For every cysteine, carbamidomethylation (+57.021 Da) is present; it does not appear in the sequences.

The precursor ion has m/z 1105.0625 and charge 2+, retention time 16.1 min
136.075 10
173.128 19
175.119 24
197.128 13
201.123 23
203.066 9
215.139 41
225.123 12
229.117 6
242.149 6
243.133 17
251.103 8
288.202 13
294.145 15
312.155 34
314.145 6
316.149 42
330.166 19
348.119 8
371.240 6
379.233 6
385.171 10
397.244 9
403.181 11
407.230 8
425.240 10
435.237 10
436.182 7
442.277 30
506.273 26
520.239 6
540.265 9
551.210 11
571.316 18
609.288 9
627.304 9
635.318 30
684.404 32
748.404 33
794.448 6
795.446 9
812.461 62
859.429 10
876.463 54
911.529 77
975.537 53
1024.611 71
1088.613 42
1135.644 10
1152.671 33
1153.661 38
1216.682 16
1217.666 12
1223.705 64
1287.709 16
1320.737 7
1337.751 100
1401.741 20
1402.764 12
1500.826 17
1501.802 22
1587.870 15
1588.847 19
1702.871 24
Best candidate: EISLDSYNAQLVQLEAM(+15.99)LR - 99%
Calculated monoisotopic mass: 2208.1096 Da | Bonds covered: 14 of 18 | Order not shown by the fragments: E1-I2, L4-Y7
Ion assignments:
ion	m/z
y1	175.12
y2	288.20
y3	435.24
y4	506.27
y5	635.32
y6	748.40
y7	876.46
y8	975.54
y9	1088.61
y10	1216.68
y11	1287.71
y12	1401.74
b2	243.13
b3	330.17
y3-CH4SO	371.24
y4-CH4SO	442.28
y5-CH4SO	571.32
y6-CH4SO	684.40
y7-CH4SO	812.46
y7-NH3	859.43
y8-CH4SO	911.53
y9-CH4SO	1024.61
y10-CH4SO	1152.67
y11-CH4SO	1223.71
y12-CH4SO	1337.75
y15-CH4SO	1702.87
b2-H2O	225.12
b3-H2O	312.16
b4-H2O	425.24
b5-H2O	540.27
b6-H2O	627.30
a2	215.14
internal NAQ	314.15
internal SLD	316.15
internal SLDS	403.18
internal SYNA	436.18
imm(Y)	136.08

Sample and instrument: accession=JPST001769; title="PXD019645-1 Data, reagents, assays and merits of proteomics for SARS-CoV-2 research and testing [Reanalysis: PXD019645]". The digesting enzyme was trypsin. Instrument of acquisition: Orbitrap Fusion Lumos.